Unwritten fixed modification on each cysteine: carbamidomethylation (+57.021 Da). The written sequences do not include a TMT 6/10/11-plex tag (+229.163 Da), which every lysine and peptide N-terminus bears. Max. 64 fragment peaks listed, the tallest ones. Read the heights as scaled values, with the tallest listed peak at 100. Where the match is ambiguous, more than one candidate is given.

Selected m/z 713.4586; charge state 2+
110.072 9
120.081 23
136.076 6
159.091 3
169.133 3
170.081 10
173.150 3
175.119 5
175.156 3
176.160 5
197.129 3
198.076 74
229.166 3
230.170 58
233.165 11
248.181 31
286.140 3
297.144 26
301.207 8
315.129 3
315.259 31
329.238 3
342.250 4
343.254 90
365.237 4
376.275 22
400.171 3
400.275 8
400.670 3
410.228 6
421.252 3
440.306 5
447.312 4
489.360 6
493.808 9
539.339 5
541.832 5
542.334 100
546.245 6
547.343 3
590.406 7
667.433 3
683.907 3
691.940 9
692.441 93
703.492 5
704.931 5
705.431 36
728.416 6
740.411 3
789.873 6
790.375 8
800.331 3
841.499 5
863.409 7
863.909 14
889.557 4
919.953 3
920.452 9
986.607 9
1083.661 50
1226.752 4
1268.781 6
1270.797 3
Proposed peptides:
#1 LPPGEITLK (confident)
Chemical formula: C61[13C]8H118N12[15N]2O17
Precursor mass error: +1.3 ppm
Matched intensity: 43%
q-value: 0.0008
Protein match: Beta sliding clamp (DQK91_03980, A0A6P1ZNG6)
Position in protein: 81-89
Taxon: Oceanidesulfovibrio marinus
Observed mass: 1424.903 Da
Order not fixed by the main ion series: G4-E5
Ion assignments: 376.275: y1 +K, 489.360: y2 +L, 590.406: y3 +T, 703.492: y4 +I, 889.557: y6 +GE, 986.607: y7 +P, 493.808: y7(2+), 1083.661: y8 +P, 542.334: y8(2+), 343.254: b1 +L, 440.306: b2 +P, 315.259: a1, 230.170: intact tag

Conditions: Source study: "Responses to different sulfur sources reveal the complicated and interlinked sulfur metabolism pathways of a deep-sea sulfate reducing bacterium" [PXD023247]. The biological source of the sample is Oceanidesulfovibrio marinus. Recorded for this sample: run type: fraction series; strain: CS1; material: cells. Digestion protease: trypsin. Spectra were recorded on Q Exactive Plus using HCD fragmentation.